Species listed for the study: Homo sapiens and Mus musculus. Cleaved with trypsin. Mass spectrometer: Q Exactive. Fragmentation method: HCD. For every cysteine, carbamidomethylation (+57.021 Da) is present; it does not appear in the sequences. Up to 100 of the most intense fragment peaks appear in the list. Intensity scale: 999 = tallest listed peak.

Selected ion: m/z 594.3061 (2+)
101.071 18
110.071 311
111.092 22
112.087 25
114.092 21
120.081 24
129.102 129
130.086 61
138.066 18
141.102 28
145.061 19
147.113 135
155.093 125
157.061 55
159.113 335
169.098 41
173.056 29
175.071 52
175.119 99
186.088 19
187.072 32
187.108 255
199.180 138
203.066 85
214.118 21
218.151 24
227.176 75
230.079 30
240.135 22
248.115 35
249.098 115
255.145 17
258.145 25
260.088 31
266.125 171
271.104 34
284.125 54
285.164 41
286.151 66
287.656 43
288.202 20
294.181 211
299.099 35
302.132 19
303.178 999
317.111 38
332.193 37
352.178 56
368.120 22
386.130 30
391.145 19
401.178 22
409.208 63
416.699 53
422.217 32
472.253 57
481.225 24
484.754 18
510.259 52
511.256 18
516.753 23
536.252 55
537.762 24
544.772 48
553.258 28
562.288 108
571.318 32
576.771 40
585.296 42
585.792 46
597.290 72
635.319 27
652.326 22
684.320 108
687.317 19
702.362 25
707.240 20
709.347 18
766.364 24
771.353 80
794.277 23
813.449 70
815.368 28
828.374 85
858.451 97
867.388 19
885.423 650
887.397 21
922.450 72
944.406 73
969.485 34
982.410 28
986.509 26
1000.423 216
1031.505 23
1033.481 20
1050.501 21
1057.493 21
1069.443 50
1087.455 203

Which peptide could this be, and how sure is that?
LLEEERDQR [almost certain]

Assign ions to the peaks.
101.07 = immonium Q | 112.09 = immonium R-NH3 | 175.12 = y1 | 199.18 = a2 | 227.18 = b2 | 286.15 = y2-NH3 | 287.66 = y4^2 | 303.18 = y2 | 352.18 = y5^2 | 401.18 = y3-NH3 | 416.70 = y6^2 | 481.23 = y7^2 | 537.76 = y8^2 | 585.30 = precursor-H2O^2 | 585.79 = precursor-NH3^2 | 815.37 = y6-NH3 | 944.41 = y7-NH3 | 1057.49 = y8-NH3

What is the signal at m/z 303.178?
m/z 303.178 represents y2, namely the last 2 residues (QR), charge 1+.

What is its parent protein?
Golgin subfamily B member 1 (GOLGB1, Q14789, Homo sapiens), residues 3156 to 3164 (shared; other genes: 1).

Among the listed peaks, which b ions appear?
b2.